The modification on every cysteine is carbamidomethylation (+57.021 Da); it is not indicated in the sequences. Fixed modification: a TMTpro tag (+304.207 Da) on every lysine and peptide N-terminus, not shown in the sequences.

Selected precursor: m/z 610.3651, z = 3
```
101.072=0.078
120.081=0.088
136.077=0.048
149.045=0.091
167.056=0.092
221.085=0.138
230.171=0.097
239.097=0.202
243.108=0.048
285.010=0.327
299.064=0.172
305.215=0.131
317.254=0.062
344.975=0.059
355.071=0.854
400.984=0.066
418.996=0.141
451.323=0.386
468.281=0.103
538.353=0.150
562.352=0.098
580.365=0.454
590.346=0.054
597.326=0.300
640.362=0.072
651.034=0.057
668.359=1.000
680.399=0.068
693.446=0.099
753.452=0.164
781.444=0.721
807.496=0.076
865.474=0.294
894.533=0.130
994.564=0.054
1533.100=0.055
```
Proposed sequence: YEALIQNLEK (0.99)
Modifications: only the fixed ones
Chemical formula: C71[13C]14H139N15[15N]4O24
Calculated mass: 1828.0591 Da
Precursor error: +7.8 ppm
Matched intensity: 56%
Cleavages seen: 9 of 9
Protein's organism: Mus musculus
Order taken from the database: none
Assignments: {"y1": 451.323, "y2": 580.365, "y3": 693.446, "y4": 807.496, "b1": 468.281, "b2": 597.326, "b3": 668.359, "b4": 781.444, "b5": 894.533, "y2-H2O": 562.352, "a3": 640.362, "a4": 753.452, "int QN": 243.108, "immonium Q": 101.072, "immonium Y": 136.077, "whole tag": 305.215}

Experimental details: The sample originates from Mus musculus. Sample conditions: material: medial prefrontal cortex. Proteins were proteolysed with trypsin. Instrument = Orbitrap Fusion Lumos.